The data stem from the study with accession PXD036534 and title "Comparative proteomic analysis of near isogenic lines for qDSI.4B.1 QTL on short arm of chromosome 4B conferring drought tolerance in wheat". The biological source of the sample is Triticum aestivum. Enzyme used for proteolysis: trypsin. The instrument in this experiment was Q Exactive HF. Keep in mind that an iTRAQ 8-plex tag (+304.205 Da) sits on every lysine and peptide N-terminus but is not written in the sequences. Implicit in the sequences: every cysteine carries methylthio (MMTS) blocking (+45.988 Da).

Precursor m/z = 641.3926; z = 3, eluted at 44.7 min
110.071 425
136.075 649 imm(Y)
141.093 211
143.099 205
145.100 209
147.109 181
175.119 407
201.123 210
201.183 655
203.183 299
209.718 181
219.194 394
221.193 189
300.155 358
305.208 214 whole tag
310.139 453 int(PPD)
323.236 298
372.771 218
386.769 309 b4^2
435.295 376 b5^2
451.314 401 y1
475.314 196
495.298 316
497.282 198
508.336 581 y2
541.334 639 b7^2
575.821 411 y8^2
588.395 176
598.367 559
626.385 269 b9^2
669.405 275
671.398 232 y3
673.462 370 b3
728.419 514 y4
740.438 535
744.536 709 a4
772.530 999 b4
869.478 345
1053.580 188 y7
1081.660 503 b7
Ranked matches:
#1 RVIVPPDLGYGK (very strong)
PTMs: only the fixed ones | Formula: C75[13C]14H148N22[15N]2O22 | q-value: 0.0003 | Order not fixed by the main ion series: R1-I3, P6-D7